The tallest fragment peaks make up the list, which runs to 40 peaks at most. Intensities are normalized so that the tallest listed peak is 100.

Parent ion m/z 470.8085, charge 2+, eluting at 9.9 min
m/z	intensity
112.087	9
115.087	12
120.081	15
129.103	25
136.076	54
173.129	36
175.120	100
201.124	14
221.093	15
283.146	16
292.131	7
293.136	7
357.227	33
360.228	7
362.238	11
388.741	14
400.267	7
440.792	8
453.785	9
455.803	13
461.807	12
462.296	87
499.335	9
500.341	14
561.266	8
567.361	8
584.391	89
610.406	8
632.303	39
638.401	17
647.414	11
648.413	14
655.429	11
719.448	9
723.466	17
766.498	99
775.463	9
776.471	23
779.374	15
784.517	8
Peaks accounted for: immonium R-NH3 (112.09) | a2 (173.13) | y1 (175.12) | b2 (201.12) | b3 (357.23) | y6-NH3²⁺ (362.24) | parent-H2O²⁺ (461.81) | parent-NH3²⁺ (462.30) | y5-NH3 (567.36) | y5 (584.39) | a6 (610.41) | b6 (638.40) | y6-NH3 (723.47) | b7 (766.50)
Ranking: {"SLRPALKR": "90%"}
Formula: C41H77N15O10; Monoisotopic mass: 939.5978 Da; Precursor mass error: +5.0 ppm; Intensity explained: 59%; From protein: Small ribosomal subunit protein uS9 (rpsI, A0A8S0W201); Species: Acididesulfobacillus acetoxydans; Neutral mass: 939.602 Da

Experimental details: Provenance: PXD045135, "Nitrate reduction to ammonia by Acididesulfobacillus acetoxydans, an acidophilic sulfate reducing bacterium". The sample was obtained from Acididesulfobacillus acetoxydans. Acididesulfobacillus acetoxydans, an acidophilic sulfate reducer, was grown with nitrate or sulfate as electron acceptor to find enzymes of dissimilatory nitrate reduction to ammonium. Comparative proteomics of four biological replicates per condition was performed. The peptides come from proteins digested with trypsin. Peptides were fragmented with HCD and the spectra were recorded on Orbitrap Exploris 480.